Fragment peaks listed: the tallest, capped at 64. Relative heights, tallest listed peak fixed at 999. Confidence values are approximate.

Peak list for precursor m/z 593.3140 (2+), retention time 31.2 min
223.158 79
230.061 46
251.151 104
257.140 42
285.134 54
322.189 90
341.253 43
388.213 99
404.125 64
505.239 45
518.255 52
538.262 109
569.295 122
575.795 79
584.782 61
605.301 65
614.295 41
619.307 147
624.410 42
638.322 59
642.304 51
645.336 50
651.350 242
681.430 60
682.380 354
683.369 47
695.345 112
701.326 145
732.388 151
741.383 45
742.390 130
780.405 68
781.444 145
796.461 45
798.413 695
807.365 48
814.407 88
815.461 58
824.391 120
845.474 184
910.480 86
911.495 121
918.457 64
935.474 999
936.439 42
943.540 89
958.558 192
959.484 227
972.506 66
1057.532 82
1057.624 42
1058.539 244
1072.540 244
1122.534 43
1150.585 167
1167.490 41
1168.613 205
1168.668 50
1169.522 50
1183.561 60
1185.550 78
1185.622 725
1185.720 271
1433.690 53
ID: LHHFLSEFR
Assignment confidence: 99%
Other contenders: none in contention
Mods: none
Calculated monoisotopic mass: 1184.6091 Da
Error: +3.7 ppm
Share of listed intensity explained: 41%
Bond coverage: 6 of 8
Precursor neutral mass: 1184.613 Da
Fragment annotation:
m/z 223.158: a2
m/z 251.151: b2
m/z 322.189: y2
m/z 388.213: b3
m/z 538.262: y4
m/z 651.350: y5
m/z 780.405: y6-H2O
m/z 798.413: y6
m/z 918.457: y7-NH3
m/z 935.474: y7
m/z 1072.540: y8
m/z 1185.622: precursor

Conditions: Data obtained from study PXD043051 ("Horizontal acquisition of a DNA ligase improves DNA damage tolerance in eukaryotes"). Sample: Adineta vaga. Experimental condition: material: whole animal soluble protein extract. Enzyme: trypsin. Spectra were acquired on timsTOF Pro.